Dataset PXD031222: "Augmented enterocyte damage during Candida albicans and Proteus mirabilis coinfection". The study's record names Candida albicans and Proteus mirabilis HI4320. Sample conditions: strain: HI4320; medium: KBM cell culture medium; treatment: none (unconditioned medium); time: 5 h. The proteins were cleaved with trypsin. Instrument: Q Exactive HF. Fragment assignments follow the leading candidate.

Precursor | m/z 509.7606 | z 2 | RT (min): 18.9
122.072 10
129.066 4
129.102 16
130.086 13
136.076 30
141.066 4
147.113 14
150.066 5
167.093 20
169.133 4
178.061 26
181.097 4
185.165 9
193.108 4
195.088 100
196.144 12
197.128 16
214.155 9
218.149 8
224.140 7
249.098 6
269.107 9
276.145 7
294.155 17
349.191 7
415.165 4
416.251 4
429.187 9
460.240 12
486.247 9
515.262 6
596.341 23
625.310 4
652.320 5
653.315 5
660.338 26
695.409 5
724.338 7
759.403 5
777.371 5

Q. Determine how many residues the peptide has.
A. It contains 8 residues.

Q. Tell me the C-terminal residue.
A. Lysine, written K.

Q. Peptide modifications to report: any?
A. No, nothing to report.

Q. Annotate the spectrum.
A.
y1	147.113
y2	218.149
y3	349.191
y4	486.247
y6	777.371
y1-H2O	129.102
y1-NH3	130.086
b2-H2O	224.140
b4-H2O	515.262
b5-H2O	652.320
a2	214.155
internal-YQH	429.187
immonium Y	136.076

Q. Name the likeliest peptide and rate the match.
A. QLYQHMAK
Confidence in the match: near certain, 99%
Alternatives: none

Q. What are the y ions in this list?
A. y1, y2, y3, y4 and y6.